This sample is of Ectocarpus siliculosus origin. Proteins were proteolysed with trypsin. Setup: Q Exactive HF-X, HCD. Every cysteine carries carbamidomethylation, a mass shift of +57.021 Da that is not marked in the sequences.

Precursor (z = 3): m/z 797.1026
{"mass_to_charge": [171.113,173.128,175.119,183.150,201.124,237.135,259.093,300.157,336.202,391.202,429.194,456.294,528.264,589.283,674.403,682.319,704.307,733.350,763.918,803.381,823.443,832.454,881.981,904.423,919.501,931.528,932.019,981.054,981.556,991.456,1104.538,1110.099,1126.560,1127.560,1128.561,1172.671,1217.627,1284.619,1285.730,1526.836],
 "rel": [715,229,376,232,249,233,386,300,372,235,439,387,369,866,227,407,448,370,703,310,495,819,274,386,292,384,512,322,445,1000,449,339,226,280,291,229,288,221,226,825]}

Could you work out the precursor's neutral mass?
2388.286 Da, calculated as (m/z − 1.00728) × 3.

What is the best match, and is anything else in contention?
GIEEVVVHPLVLLSTVDHYNR
P(correct): 0.99

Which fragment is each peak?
[(171.113, "b2"), (173.128, "int LS-CO"), (175.119, "y1"), (201.124, "int LS"), (237.135, "int VH"), (259.093, "int EE"), (300.157, "b3"), (336.202, "int VVH"), (429.194, "b4"), (528.264, "b5"), (589.283, "y4"), (704.307, "y5"), (763.918, "y13++"), (803.381, "y6"), (823.443, "y14-H2O++"), (832.454, "y14++"), (881.981, "y15++"), (904.423, "y7"), (931.528, "y16++"), (981.054, "y17++"), (981.556, "y17++ M+1"), (991.456, "y8"), (1104.538, "y9"), (1110.099, "y19++"), (1172.671, "b11"), (1217.627, "y10"), (1285.730, "b12"), (1526.836, "y13")]

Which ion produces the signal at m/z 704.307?
You are looking at y5 at m/z 704.307, which corresponds to the last 5 residues (DHYNR), charge 1+.

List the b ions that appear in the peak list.
b2, b3, b4, b5, b11 and b12.

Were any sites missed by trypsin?
It has none.